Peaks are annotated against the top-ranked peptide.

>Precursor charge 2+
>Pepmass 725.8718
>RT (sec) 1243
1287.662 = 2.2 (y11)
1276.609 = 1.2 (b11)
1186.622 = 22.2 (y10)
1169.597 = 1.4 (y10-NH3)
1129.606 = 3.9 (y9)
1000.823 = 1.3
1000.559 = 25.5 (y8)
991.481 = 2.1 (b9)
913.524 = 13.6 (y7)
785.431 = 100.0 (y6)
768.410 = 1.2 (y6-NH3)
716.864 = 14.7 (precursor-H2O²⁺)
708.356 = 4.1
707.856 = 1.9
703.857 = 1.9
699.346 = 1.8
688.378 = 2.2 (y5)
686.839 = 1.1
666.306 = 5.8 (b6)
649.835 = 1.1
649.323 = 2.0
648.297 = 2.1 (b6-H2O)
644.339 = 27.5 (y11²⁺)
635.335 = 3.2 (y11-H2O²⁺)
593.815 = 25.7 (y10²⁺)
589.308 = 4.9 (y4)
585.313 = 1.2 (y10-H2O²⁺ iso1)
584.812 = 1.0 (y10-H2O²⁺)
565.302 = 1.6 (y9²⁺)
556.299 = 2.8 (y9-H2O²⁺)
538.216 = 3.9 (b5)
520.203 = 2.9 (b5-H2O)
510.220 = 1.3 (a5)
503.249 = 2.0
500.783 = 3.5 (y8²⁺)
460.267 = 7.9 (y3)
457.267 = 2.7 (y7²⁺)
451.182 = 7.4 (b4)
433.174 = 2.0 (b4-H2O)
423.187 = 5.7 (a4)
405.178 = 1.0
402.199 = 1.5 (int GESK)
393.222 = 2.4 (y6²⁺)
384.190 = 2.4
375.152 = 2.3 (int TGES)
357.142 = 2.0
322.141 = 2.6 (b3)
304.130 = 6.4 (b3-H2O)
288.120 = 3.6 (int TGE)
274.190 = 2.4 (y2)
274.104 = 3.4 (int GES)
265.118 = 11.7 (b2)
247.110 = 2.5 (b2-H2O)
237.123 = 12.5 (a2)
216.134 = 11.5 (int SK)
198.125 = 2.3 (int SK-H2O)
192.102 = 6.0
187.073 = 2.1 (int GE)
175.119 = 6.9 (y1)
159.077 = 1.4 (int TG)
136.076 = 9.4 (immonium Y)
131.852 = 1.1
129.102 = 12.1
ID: YTGESKPVEWVR
Probability: 0.99
Other possibilities: none in contention
Monoisotopic mass: 1449.7252 Da
Precursor error: +2.6 ppm
Explained intensity: 90%
Organism: Cellulophaga lytica
Precursor neutral mass: 1449.729 Da

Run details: The study covers Cellulophaga lytica and Pseudosulfitobacter pseudonitzschiae. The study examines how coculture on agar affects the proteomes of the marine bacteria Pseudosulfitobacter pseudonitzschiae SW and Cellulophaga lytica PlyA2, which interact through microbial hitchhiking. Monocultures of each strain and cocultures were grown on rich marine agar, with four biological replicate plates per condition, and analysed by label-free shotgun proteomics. Sample conditions: material: cells from agar colonies; medium: RMAR agar (1.2% agar). The digest was prepared with trypsin. The mass spectrometer used was Orbitrap Exploris 480, with HCD as the fragmentation method.